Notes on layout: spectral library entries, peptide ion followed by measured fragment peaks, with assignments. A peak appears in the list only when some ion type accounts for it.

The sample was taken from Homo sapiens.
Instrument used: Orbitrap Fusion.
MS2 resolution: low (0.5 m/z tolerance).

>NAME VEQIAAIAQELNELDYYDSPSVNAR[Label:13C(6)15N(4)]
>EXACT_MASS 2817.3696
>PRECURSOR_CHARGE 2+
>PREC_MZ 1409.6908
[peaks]
(185.10, 282) "y1",(229.10, 169) "b2",(256.06, 290) "y2",(357.13, 479) "b3",(370.21, 262) "y3",(442.17, 221) "a4",
(470.17, 200) "b4",(541.24, 195) "b5",(612.26, 618) "b6",(613.30, 241) "b6 isotope",(653.37, 552) "y6",(654.41, 169) "y6 isotope",
(697.40, 165) "a7",(725.35, 273) "b7",(726.41, 142) "b7 isotope",(740.41, 999) "y7",(741.39, 357) "y7 isotope",(796.45, 164) "b8",
(855.39, 318) "y8",(856.40, 197) "y8 isotope",(1018.42, 459) "y9",(1019.42, 160) "y9 isotope",(1053.47, 142) "b10",(1181.45, 678) "y10",
(1182.52, 304) "y10 isotope",(1296.53, 466) "y11",(1297.59, 293) "y11 isotope",(1538.58, 199) "y13",(1652.67, 144) "y14"
ID confidence: 99%

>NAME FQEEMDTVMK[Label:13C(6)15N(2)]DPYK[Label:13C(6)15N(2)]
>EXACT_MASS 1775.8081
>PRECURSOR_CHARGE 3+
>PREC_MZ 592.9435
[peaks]
(155.11, 489) "y1",(258.12, 101) "b2-H2O",(259.10, 379) "b2-NH3",(276.13, 266) "b2",(300.17, 90) "y2-H2O",(318.11, 193) "y2",
(387.23, 92) "b3-H2O",(397.19, 90) "y3-H2O",(415.18, 999) "y3",(416.15, 209) "y3 isotope",(441.26, 97) "b7^2+",(512.21, 111) "y4-H2O",
(516.22, 129) "b4-H2O",(530.23, 194) "y4",(666.43, 132) "y5",(797.39, 453) "y6",(798.32, 148) "y6 isotope",(896.54, 127) "y7",
(997.50, 135) "y8",(1112.54, 114) "y9"
ID confidence: 99%

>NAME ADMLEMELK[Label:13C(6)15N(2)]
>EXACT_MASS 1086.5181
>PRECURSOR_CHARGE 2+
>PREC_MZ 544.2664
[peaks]
(104.10, 999) "imm(M)",(137.14, 872) "y1-H2O",(155.08, 833) "y1",(159.07, 483) "a2",(187.10, 403) "b2",(268.24, 847) "y2",
(300.14, 249) "b3-H2O",(318.13, 186) "b3",(379.21, 245) "y3-H2O",(528.33, 415) "y4",(657.32, 686) "y5",(658.22, 200) "y5 isotope",
(673.29, 536) "b6-H2O",(674.28, 178) "b6-H2O isotope",(770.41, 735) "y6",(771.35, 264) "y6 isotope",(901.51, 268) "y7",(902.49, 171) "y7 isotope"
ID confidence: 99%

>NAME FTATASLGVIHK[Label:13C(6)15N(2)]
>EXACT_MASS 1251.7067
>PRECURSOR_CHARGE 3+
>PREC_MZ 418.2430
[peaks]
(120.10, 999) "imm(F)",(137.12, 158) "y1-H2O",(155.07, 199) "y1",(221.14, 179) "a2",(231.12, 90) "b2-H2O",(249.09, 63) "b2",
(274.12, 219) "y2-H2O",(292.19, 335) "y2",(302.12, 44) "b3-H2O",(311.88, 122) "y9^3+",(403.22, 30) "b4-H2O",(405.21, 114) "y3",
(504.36, 32) "y4",(561.38, 245) "y5",(562.31, 73) "y5 isotope",(674.48, 72) "y6",(761.45, 106) "y7",(762.43, 49) "y7 isotope",
(832.51, 67) "y8",(833.42, 33) "y8 isotope",(933.48, 31) "y9"
ID confidence: 99%

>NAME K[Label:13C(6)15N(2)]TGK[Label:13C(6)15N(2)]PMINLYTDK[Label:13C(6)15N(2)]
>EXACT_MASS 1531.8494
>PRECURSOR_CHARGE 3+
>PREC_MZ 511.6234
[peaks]
(136.09, 218) "imm(Y)",(137.09, 999) "y1-H2O",(155.06, 145) "y1",(270.19, 126) "y2",(295.17, 62) "b3",(371.19, 144) "y3",
(372.69, 141) "y6-NH3^2+ or y6-H2O^2+",(534.25, 198) "y4",(535.32, 68) "y4 isotope",(551.79, 100) "y9^2+",(647.38, 114) "y5",(659.40, 47) "b6",
(761.43, 170) "y6",(762.40, 75) "y6 isotope",(772.43, 68) "b7",(874.56, 104) "y7",(875.45, 56) "y7 isotope",(1005.57, 51) "y8",
(1102.49, 367) "y9",(1103.55, 165) "y9 isotope"
ID confidence: 99%